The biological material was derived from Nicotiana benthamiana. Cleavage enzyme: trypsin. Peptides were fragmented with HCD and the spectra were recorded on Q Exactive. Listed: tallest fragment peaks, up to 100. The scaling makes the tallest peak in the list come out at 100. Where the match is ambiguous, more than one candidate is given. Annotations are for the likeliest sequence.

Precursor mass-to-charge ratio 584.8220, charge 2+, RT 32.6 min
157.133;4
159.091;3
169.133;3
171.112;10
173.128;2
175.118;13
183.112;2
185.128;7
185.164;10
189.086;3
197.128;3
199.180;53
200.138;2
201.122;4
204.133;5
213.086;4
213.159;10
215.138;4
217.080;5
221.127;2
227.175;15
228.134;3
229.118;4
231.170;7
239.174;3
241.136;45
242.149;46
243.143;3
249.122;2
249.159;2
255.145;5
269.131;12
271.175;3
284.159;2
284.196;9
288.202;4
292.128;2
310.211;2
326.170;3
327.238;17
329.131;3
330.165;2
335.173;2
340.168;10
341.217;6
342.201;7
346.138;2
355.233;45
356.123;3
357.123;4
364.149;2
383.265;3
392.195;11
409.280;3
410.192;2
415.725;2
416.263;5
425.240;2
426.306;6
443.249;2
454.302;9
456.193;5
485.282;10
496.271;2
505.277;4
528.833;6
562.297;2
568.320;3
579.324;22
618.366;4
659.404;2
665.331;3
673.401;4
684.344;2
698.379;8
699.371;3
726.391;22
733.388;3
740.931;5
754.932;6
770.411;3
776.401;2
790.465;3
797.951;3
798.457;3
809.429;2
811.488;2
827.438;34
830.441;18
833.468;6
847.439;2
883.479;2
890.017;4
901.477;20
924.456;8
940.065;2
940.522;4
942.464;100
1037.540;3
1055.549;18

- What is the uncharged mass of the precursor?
  M = (m/z − 1.00728) × 2 = 1167.629 Da.

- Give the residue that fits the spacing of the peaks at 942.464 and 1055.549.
  Between the peaks lies a gap of 113.085, matching leucine or isoleucine (L/I), for which the residue mass is 113.084.

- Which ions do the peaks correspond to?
  y1 at 175.118 | y2 at 288.202 | y3 at 416.263 | y4 at 579.324 | y5 at 726.391 | y6 at 827.438 | y7 at 942.464 | y8 at 1055.549 | b2 at 227.175 | b3 at 342.201 | b4 at 443.249 | y2-NH3 at 271.175 | y4-NH3 at 562.297 | y6-H2O at 809.429 | y7-H2O at 924.456 | y8-H2O at 1037.540 | b4-H2O at 425.240 | a2 at 199.180 | internal-LDT at 330.165 | internal-DTF-H2O at 346.138 | internal-DTF at 364.149

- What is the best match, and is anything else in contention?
  LLDTFYQIR (secure)

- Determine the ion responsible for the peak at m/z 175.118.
  That peak, m/z 175.118, is y1: the last residue (R), charge 1+.

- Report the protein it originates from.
  Coatomer subunit beta (LOC104230387, A0A1U7WSC0, Nicotiana sylvestris), residues 437 to 445 (not unique: other genes encoding it, 7).

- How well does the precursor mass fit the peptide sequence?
  The calculated value is m/z 584.8217, and the resulting error is +0.5 ppm.